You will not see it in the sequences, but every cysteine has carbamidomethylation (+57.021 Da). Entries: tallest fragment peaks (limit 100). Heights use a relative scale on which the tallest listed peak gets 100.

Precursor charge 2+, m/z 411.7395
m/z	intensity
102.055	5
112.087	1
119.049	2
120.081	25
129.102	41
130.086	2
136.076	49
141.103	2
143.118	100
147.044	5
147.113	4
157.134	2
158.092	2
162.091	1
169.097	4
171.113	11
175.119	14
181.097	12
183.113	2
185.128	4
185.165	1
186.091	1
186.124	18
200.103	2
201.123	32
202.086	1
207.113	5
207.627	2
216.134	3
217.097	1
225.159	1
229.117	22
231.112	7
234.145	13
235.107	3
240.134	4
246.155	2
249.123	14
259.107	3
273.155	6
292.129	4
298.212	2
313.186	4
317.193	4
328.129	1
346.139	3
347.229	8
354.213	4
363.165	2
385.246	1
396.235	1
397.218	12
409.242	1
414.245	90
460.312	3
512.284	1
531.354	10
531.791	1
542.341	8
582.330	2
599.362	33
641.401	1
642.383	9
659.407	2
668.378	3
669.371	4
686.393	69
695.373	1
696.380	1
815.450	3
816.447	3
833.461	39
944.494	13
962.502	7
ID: YQALLSK
Posterior probability: 0.90
Close rivals: n/a
PTMs: none
Elemental formula: C38H63N9O11
Precursor mass error: -0.3 ppm
Explained intensity: 20%
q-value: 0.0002
Observed mass: 821.464 Da
Matched peaks: {"136.076": "Imm-Y", "129.102": "y1-18", "234.145": "y2", "531.354": "y5", "642.383": "y6-17", "347.229": "y3", "292.129": "b2", "147.113": "y1", "346.139": "b3-17", "460.312": "y4", "216.134": "y2-18", "659.407": "y6", "130.086": "y1-17", "363.165": "b3", "641.401": "y6-18"}

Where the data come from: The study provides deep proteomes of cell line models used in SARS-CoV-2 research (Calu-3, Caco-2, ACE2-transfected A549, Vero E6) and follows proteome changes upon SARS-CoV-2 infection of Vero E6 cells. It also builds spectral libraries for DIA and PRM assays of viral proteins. Conditions of this sample: material: cells. Digestion: trypsin. Which instrument? Orbitrap Fusion Lumos.